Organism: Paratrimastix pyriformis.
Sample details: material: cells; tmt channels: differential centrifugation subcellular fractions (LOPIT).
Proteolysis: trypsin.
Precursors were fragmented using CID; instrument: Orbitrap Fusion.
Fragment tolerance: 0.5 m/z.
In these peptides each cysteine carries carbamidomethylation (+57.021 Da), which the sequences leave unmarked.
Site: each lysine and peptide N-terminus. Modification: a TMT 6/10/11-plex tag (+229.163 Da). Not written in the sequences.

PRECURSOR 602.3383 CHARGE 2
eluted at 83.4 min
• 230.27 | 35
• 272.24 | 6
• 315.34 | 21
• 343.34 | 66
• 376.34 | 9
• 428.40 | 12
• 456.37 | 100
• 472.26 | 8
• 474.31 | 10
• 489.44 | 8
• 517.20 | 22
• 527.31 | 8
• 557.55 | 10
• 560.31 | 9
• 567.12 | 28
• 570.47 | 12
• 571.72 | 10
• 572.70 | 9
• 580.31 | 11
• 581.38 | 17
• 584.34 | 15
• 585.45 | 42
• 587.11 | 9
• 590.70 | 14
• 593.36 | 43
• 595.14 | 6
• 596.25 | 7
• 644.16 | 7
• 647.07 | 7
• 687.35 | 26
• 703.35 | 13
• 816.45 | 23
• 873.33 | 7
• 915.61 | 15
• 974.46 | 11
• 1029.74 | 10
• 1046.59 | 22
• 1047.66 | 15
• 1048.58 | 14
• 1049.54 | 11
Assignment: TGEWIVGGR (99%)
Calculated monoisotopic mass: 1202.6611 Da | Cleavages seen: 4 of 8 | From protein: non-specific serine/threonine protein kinase (PAPYR_1101, A0ABQ8UTK6)
Assigned peaks: [(593.36, "precursor-H2O++"), (687.35, "y6+"), (816.45, "y7+ or b5+"), (517.20, "b3+"), (915.61, "b6+"), (703.35, "b4+"), (428.40, "y8-H2O++"), (873.33, "y8+"), (272.24, "y3-NH3+")]